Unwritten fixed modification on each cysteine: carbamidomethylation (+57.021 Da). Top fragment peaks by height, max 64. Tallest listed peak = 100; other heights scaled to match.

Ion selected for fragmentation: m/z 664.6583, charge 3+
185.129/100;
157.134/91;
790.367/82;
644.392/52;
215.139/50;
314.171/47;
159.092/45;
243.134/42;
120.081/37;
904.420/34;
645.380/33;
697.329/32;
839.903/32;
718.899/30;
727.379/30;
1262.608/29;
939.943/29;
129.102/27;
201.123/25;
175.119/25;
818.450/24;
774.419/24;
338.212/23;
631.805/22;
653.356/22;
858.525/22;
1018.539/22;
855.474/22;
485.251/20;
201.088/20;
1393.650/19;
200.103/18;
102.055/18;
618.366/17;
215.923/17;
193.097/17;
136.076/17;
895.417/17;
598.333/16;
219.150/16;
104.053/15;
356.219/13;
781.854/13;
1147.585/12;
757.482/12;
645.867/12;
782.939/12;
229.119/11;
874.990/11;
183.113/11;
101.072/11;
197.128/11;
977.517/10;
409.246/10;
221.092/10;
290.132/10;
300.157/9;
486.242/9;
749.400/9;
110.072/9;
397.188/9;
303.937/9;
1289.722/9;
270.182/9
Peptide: LAEVWMDEYKEIFYR
Confidence: 99%
Modified residues: none
Elemental formula: C94H134N20O26S
Calculated mass: 1990.9499 Da
Error: +1.6 ppm
Share of listed intensity explained: 59%
Cleavages seen: 13 of 14
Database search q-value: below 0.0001
Species: Mus musculus
Interpreted peaks: 185.129 = b2; 157.134 = a2; 790.367 = y11++; 314.171 = b3; 159.092 = immonium W; 120.081 = immonium F; 904.420 = y13++; 697.329 = y10++; 839.903 = y12++; 727.379 = y5; 1262.608 = y9; 939.943 = y14++; 201.123 = internal-EV-CO; 175.119 = y1; 631.805 = y9++; 1018.539 = y7; 855.474 = y6; 485.251 = y3; 201.088 = internal-AE; 1393.650 = y10; 102.055 = immonium E; 136.076 = immonium Y; 895.417 = y13-H2O++; 598.333 = y4; 104.053 = immonium M; 781.854 = y11-NH3++; 1147.585 = y8; 229.119 = internal-EV; 300.157 = internal-AEV
Probable second peptide in the scan: ELLAQFSSGSLTLPMLKR, 3+, precursor 664.37. Ions: 243.134 = b2; 356.219 = b3; 644.392 = y5; 757.482 = y6; 858.525 = y7; 1289.722 = y12

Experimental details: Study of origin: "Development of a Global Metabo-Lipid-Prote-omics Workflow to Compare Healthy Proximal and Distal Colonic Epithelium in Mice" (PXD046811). The sample under study is from Mus musculus. Conditions of this sample: genotype: wild type; health: healthy. Proteins were proteolysed with trypsin. The fragmentation method was HCD, and the measurements were made on Q Exactive HF-X.